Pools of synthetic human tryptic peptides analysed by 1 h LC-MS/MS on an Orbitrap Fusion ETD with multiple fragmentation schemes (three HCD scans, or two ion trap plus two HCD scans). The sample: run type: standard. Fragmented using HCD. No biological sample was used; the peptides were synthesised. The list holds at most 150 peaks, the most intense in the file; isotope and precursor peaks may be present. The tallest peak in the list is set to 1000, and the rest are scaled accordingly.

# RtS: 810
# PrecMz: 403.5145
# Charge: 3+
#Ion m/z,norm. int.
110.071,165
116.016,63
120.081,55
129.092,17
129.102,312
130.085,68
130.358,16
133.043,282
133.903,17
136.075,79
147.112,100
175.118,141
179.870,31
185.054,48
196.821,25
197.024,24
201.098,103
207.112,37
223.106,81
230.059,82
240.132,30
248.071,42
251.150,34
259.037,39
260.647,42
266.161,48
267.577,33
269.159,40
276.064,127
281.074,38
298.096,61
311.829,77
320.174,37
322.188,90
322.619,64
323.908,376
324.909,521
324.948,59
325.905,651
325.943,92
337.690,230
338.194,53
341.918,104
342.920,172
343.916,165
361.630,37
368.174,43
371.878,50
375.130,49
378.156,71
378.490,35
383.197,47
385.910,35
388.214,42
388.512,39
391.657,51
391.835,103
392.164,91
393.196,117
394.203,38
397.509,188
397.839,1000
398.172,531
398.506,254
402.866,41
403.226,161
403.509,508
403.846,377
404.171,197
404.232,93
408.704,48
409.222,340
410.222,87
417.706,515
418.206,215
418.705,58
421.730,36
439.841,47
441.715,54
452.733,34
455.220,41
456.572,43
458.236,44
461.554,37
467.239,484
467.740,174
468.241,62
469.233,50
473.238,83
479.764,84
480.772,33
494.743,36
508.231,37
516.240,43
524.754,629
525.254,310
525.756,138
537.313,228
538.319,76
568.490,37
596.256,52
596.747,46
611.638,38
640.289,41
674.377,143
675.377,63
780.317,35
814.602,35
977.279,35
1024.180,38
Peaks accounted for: 397.839 [precursor-NH3+++]; 524.754 [y8++]; 398.172 [precursor-NH3+++ iso1]; 417.706 [y6++]; 467.239 [y7++]; 409.222 [y3+]; 525.254 [y8++ iso1]; 133.043 [a1+]; 398.506 [precursor-NH3+++ iso2]; 337.690 [y5++]; 537.313 [y4+]; 418.206 [y6++ iso1]; 397.509 [precursor-H2O+++]; 467.740 [y7++ iso1]; 110.071 [imm(H)]; 674.377 [y5+]; 175.118 [y1+]; 525.756 [y8++ iso2]; 276.064 [b2+]; 322.188 [y2+]; 410.222 [y3+ iso1]; 311.829 [y7+++]; 538.319 [y4+ iso1]; 675.377 [y5+ iso1]; 468.241 [y7++ iso2]; 298.096 [int(C[+57.0215]H)]; 418.705 [y6++ iso2]; 120.081 [imm(F)]; 338.194 [y5++ iso1]; 391.657 [b6-H2O++]; 375.130 [b3+]; 266.161 [int(HK)]; 408.704 [y6-H2O++]; 458.236 [y7-H2O++]; 516.240 [y8-NH3++]; 260.647 [y4-NH3++]; 248.071 [a2+]; 269.159 [y4++]
Best candidate: C[+57.0215]DVC[+57.0215]HKSFR [99%]
Formula: C49H77N17O15S2 | Share of listed intensity explained: 52% | Bonds covered: 8 of 8 | Order not fixed by the main ion series: none